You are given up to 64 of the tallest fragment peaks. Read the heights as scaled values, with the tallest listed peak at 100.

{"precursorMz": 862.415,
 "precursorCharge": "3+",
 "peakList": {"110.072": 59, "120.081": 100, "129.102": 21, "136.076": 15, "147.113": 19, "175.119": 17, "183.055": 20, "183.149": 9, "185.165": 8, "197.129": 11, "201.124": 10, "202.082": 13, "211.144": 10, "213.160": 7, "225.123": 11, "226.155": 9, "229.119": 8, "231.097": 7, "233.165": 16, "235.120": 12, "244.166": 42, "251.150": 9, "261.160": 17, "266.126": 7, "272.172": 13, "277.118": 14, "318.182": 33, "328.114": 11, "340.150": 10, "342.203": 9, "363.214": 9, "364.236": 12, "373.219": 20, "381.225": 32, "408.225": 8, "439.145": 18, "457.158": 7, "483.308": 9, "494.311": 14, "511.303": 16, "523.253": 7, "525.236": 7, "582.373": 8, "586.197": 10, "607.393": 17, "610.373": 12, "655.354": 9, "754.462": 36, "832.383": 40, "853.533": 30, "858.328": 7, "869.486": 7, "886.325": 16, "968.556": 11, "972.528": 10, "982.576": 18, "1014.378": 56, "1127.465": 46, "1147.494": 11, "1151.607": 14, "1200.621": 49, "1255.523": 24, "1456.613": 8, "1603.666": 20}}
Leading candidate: (-17.03)-QDTEEYHQIQSNFEVFLLHPK
Confidence in the match: 50%
Competing matches: (-17.03)-QDTEEYHQLQSNFEVFLLHPK 50%
Leucine and isoleucine cannot be told apart here.
Measured neutral mass: 2584.223 Da
Assigned peaks, taking the likeliest candidate: 110.072 is immonium H, 120.081 is immonium F, 129.102 is y1-H2O+, 136.076 is immonium Y, 147.113 is y1+, 201.124 is EV-CO internal, 202.082 is SN internal, 226.155 is y2-H2O+, 229.119 is EV internal, 231.097 is TE internal, 233.165 is FL-CO internal, 235.120 is HP internal, 244.166 is y2+, 251.150 is LH internal, 261.160 is FL internal, 266.126 is HQ internal, 277.118 is FE internal, 328.114 is b3+, 363.214 is y3-H2O+, 364.236 is LLH internal, 381.225 is y3+, 439.145 is b4-H2O+, 457.158 is b4+, 494.311 is y4+, 511.303 is FLLH internal, 523.253 is FEVF internal, 586.197 is b5+, 607.393 is y5+, 754.462 is y6+, 853.533 is y7+, 858.328 is a7+, 886.325 is b7+, 982.576 is y8+, 1014.378 is b8+, 1127.465 is b9+, 1255.523 is b10+, 1603.666 is b13+

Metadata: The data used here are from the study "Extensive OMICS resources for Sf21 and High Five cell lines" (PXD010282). The study covers Spodoptera frugiperda and Trichoplusia ni. The digestion used trypsin. Fragment peaks have been charge-reduced to 1+ wherever their charge could be determined.